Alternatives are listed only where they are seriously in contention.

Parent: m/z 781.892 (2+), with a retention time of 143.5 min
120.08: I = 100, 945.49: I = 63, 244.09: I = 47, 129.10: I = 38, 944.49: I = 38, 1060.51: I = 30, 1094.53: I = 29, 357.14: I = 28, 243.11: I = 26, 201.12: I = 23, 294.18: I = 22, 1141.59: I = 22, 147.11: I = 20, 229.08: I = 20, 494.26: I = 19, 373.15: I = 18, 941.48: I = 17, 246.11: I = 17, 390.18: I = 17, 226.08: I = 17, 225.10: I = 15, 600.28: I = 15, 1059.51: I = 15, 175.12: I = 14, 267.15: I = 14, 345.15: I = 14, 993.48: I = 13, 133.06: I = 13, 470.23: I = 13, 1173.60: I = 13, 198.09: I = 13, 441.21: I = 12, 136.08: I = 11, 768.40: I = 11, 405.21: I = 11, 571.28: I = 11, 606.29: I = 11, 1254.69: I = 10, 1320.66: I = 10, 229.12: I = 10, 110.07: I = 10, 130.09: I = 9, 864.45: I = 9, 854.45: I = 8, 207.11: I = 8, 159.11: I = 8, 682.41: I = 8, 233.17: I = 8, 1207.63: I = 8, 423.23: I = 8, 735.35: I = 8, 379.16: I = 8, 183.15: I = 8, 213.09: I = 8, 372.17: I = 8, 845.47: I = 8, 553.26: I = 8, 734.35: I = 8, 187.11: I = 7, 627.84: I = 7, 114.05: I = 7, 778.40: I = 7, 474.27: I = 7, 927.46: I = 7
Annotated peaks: 147.11 is y1+, 294.18 is y2+, 494.26 is y4+, 864.45 is y7+, 993.48 is y8+, 1094.53 is y9+, 1207.63 is y10+, 114.05 is b1+, 129.10 is y1-H2O+, 130.09 is y1-NH3+, 405.21 is y3-H2O+, 553.26 is b5-NH3+, 120.08 is F immonium
Hits:
* (ac)-ANQLTEEQIAEFK [99%]
Chemical formula: C68H107N17O25
Theoretical neutral mass: 1561.7624 Da
Share of listed intensity explained: 28%
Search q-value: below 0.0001
Protein match: Calmodulin-like protein 3 (Calml3, Q5U206)
Protein's organism: Rattus norvegicus
Precursor neutral mass: 1561.769 Da
Order not fixed by the main ion series: N2-Q3, E7-I9, A10-E11

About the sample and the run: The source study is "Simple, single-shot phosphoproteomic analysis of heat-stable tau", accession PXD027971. The study's record names Macaca mulatta and Rattus norvegicus. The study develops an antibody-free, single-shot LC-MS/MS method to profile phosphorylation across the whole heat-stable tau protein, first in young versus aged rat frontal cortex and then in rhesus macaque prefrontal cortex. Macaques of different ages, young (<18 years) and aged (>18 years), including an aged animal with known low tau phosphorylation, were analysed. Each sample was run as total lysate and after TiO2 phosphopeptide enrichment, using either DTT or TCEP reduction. Conditions of this sample: material: dorsolateral prefrontal cortex; time: 25.3 years of age; age group: aged; extract: heat-stable fraction, total lysate (unenriched). Proteins were digested with trypsin. Instrument = Q Exactive.